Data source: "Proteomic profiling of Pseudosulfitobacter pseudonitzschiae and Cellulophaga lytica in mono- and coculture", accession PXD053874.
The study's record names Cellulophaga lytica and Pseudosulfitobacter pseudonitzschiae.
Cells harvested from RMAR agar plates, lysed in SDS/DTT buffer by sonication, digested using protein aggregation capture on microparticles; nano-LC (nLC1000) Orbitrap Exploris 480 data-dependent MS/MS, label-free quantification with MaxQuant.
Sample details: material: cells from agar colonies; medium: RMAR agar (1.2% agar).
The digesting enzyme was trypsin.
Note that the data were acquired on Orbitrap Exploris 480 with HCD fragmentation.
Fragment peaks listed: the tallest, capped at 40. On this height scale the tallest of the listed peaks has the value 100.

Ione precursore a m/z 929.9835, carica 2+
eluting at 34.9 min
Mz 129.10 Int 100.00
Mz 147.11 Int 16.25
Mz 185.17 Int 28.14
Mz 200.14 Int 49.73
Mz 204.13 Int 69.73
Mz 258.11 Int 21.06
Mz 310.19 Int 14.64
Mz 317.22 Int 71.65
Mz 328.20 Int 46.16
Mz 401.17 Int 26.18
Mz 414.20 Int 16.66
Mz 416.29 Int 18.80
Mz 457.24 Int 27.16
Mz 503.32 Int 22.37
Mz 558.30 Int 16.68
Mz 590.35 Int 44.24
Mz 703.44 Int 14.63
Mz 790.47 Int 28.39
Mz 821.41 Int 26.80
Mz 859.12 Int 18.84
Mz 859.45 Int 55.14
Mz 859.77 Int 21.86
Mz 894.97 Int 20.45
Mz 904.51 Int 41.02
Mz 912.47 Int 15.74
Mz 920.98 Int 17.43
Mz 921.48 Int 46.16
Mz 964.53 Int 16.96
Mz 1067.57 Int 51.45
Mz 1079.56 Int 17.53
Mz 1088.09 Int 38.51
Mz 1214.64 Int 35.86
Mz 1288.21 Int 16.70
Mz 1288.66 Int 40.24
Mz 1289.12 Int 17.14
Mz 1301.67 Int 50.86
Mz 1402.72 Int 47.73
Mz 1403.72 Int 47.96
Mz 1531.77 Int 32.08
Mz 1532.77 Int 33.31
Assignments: y1 +K = 147.11, y2 +G = 204.13, y3 +L = 317.22, y4 +V = 416.29, y5 +S = 503.32, y6 +S = 590.35, y7 +L = 703.44, y8 +S = 790.47, y9 +N = 904.51, y10 +Y = 1067.57, y11 +F = 1214.64, y12 +S = 1301.67, y13 +T = 1402.72, y14 +E = 1531.77, b2 +AK = 200.14, b3 +Q = 328.20, b4 +E = 457.24, y1-H2O = 129.10, y15-H2O^2 = 821.41, b3-H2O = 310.19, parent-H2O^2 = 920.98, internal-QE = 258.11, y13 iso1 = 1403.72, y14 iso1 = 1532.77
Assignment: AKQETSFYNSLSSVLGK
Chance of being right: 99%
Modified residues: none
Monoisotopic mass: 1857.9472 Da
Error: +2.8 ppm
Backbone bonds with an ion: 15 of 16
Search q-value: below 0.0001
Protein: Peptidase M16 domain protein (Celly_2535, F0RIK8)
Precursor neutral mass: 1857.952 Da
Order not fixed by the main ion series: A1-K2